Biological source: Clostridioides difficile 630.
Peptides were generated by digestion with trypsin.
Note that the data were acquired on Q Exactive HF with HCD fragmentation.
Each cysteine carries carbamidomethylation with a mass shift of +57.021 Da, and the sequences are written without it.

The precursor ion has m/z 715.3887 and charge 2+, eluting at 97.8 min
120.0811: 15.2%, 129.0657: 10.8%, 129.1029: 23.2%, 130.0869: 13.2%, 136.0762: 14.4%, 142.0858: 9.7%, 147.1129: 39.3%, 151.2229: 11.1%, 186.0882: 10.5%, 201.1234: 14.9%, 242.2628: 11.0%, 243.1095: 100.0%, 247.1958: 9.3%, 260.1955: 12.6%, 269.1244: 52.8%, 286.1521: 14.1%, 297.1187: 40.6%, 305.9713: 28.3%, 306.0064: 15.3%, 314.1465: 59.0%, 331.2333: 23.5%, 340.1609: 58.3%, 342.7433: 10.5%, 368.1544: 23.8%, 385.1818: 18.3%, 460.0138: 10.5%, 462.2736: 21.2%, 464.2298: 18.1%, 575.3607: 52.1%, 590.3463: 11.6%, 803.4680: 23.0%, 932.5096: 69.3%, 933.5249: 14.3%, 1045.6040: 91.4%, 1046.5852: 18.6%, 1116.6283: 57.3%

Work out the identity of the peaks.
mz,ion
147.1129,y1 +K
260.1955,y2 +L
331.2333,y3 +A
462.2736,y4 +M
575.3607,y5 +L
803.4680,y7 +EV
932.5096,y8 +E
1045.6040,y9 +L
1116.6283,y10 +A
129.0657,b2 +AG
243.1095,b3 +N
314.1465,b4 +A
385.1818,b5 +A
129.1029,y1-H2O
130.0869,y1-NH3
297.1187,b4-NH3
368.1544,b5-NH3
286.1521,a4
186.0882,int NA

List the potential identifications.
{"AGNAALEEVLMALK": "confident, 99%"}

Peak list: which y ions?
y1, y2, y3, y4, y5, y7, y8, y9 and y10.

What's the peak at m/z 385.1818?
m/z 385.1818, ion b5, the first 5 residues (AGNAA), charge 1+.

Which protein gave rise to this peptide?
Trans-homoaconitate synthase (aksA, Q18A29), residues 235 to 248.

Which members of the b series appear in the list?
b2, b3, b4 and b5.